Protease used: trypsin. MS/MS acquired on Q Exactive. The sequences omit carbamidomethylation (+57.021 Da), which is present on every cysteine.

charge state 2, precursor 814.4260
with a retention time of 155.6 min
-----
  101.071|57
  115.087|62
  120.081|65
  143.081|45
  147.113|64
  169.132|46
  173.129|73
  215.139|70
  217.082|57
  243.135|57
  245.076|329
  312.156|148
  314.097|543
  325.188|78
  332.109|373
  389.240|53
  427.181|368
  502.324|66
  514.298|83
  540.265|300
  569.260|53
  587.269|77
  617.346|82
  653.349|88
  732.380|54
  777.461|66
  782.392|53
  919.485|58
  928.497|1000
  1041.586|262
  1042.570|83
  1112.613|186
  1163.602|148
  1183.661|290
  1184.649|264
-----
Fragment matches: 115.087 = internal AA-CO | 143.081 = internal AA | 147.113 = y1+ | 215.139 = internal IE-CO | 217.082 = a2+ | 243.135 = internal IE | 245.076 = b2+ | 312.156 = internal PVD | 314.097 = b3-H2O+ | 332.109 = b3+ | 389.240 = y3+ | 427.181 = b4-H2O+ | 502.324 = y4+ | 540.265 = internal PVDDL | 569.260 = b6-H2O+ | 587.269 = b6+ | 617.346 = y5+ | 653.349 = internal PVDDLI | 732.380 = y6+ | 928.497 = y8+ | 1041.586 = y9+ | 1112.613 = y10+ | 1183.661 = y11+
Best hit: DESIAALPVDDLIEK - 99%
Mods: none
Elemental formula: C71H118N16O27
Calculated mass: 1626.8352 Da
Explained intensity: 81%
Cleavages seen: 11 of 14